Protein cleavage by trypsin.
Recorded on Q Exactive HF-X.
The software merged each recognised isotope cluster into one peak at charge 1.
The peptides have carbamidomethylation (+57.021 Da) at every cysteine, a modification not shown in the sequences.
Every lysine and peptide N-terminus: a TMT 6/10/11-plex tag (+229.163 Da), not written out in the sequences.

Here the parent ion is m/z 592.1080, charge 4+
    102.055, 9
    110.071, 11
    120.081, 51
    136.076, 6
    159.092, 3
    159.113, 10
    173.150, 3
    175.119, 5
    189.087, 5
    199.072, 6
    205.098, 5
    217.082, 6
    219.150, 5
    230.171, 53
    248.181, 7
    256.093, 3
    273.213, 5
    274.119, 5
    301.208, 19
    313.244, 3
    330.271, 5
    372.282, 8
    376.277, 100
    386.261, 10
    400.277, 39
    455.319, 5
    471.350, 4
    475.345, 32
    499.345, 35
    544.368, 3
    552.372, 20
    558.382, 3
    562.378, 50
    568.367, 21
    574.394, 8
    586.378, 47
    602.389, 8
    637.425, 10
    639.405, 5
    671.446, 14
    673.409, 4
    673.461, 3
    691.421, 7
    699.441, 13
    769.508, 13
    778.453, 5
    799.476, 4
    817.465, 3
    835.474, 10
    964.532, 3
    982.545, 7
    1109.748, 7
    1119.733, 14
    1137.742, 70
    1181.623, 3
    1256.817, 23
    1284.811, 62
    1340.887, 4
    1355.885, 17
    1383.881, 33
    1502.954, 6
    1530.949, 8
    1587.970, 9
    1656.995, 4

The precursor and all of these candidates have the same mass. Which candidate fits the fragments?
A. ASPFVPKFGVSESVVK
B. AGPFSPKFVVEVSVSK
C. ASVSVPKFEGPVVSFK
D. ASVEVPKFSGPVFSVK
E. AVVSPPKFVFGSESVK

E, namely AVVSPPKFVFGSESVK. Number of matched b and y ions: 3 for A, 3 for B, 4 for C, 5 for D and 16 for E.

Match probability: 99%
Marked peaks: 102.055: E immonium; 120.081: F immonium; 189.087: SE-CO internal; 199.072: SE-H2O internal; 205.098: FG internal; 217.082: SE internal; 230.171: tag ion; 273.213: a1; 301.208: b1; 372.282: a2; 376.277: y1; 400.277: b2; 455.319: PK internal; 471.350: a3; 475.345: y2; 499.345: b3; 544.368: y3-H2O; 552.372: PPK internal; 558.382: a4; 562.378: y3; 568.367: b4-H2O; 586.378: b4; 602.389: PKF internal; 639.405: SPPK internal; 673.409: y4-H2O; 691.421: y4; 699.441: PPKF internal; 778.453: y5; 817.465: y6-H2O; 835.474: y6; 964.532: y7-H2O; 982.545: y7; 1109.748: a7; 1119.733: b7-H2O; 1137.742: b7; 1256.817: a8; 1284.811: b8; 1355.885: a9; 1383.881: b9; 1502.954: a10; 1530.949: b10; 1587.970: b11; 1656.995: b12-H2O